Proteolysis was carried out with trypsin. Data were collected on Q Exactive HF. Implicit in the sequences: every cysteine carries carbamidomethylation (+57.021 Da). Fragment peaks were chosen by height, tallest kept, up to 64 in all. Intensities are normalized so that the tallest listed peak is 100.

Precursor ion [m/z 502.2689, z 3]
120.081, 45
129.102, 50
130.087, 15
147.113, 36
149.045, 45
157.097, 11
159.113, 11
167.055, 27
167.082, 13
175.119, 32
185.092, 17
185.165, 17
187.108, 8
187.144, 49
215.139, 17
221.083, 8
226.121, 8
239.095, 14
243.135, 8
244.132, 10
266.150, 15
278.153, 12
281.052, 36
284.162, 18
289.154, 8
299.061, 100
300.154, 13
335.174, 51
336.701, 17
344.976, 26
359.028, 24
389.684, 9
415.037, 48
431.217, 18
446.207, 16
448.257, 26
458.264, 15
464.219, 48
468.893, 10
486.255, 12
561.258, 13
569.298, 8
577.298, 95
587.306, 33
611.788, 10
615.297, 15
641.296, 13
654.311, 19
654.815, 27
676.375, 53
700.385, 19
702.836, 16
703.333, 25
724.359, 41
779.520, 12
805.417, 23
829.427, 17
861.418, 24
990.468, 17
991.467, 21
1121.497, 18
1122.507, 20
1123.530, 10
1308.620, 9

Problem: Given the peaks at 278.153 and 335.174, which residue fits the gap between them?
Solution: That is a gap of 57.021, so it matches glycine (G) (residue mass 57.021).

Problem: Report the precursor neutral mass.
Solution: In daltons, 1503.785, from (m/z − 1.00728) × 3.

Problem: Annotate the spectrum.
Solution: 129.102: y1-H2O, 130.087: y1-NH3, 147.113: y1, 187.144: a2, 215.139: b2, 278.153: y2, 289.154: y5++, 300.154: int. IEG, 335.174: y3, 446.207: y4-H2O, 458.264: b4, 464.219: y4, 486.255: int. LKDE, 569.298: b5-H2O, 577.298: y5, 587.306: b5, 676.375: y6, 700.385: b6, 805.417: y7, 829.427: b7

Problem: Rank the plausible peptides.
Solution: TLKDELEVIEGMK
Posterior probability: 99%

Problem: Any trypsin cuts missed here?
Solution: 1 missed, following K3.

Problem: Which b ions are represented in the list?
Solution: b2, b4, b5, b6 and b7.